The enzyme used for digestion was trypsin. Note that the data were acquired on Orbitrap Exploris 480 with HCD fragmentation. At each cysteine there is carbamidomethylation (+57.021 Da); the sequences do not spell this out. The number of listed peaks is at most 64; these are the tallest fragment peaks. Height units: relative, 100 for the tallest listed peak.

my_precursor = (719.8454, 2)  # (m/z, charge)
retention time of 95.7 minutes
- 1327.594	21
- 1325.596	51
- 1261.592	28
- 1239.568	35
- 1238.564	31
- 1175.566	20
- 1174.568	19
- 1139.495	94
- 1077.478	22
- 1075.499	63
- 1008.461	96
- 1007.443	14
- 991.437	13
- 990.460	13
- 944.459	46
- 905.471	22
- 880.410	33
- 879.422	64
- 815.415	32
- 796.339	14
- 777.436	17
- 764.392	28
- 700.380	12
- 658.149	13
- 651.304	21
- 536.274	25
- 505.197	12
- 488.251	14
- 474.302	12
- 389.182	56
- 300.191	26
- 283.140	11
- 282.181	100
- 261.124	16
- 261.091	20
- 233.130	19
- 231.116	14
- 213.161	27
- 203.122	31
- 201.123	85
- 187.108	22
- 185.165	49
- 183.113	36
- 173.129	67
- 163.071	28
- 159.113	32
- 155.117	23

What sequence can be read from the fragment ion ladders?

A precursor at m/z 719.8454 with charge 2+ means a neutral mass of 1437.676 Da.

Stepping through the y ions from the C-terminus, beginning from water plus a proton (19.018):
y(n) 536.274: +517.256 = residues not identified by this step
y(n) 651.304: +115.030 = D
y(n) 764.392: +113.088 = L/I
y(n) 879.422: +115.030 = D
y(n) 1008.461: +129.039 = E
y(n) 1139.495: +131.034 = M
y(n) 1238.564: +99.069 = V
y(n) 1325.596: +87.032 = S
MH+ exceeds the last y ion by 113.09, corresponding to L/I

b series, read from the N-terminus, starting from a proton (1.007):
b2 201.123: +200.116 = possibly L/I + S, or T + V
b3 300.191: +99.068 = V

The steps fix LSVMEDLD<517.256>, where a mass stands for residues that they leave open. L is written for L/I.

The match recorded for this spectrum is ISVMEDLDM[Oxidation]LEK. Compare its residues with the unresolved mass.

517.256 = M[Oxidation]LEK (calculated 517.257)
The peptide's calculated mass is 1437.673 Da.

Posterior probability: 99%
Labelled peaks: 536.274 -> y4, 651.304 -> y5, 764.392 -> y6, 879.422 -> y7, 1008.461 -> y8, 1139.495 -> y9, 1238.564 -> y10, 1325.596 -> y11, 201.123 -> b2, 300.191 -> b3, 815.415 -> y7-CH4SO, 944.459 -> y8-CH4SO, 991.437 -> y8-NH3, 1075.499 -> y9-CH4SO, 1174.568 -> y10-CH4SO, 1261.592 -> y11-CH4SO, 183.113 -> b2-H2O, 282.181 -> b3-H2O, 173.129 -> a2, 159.113 -> int SV-CO, 187.108 -> int SV, 203.122 -> int VM-CO, 231.116 -> int VM, 233.130 -> int M[Oxidation]L-CO, 261.091 -> int ME, 261.124 -> int M[Oxidation]L, 505.197 -> int DM[Oxidation]LE, 1175.566 -> y10-CH4SO isotope, 1239.568 -> y10 isotope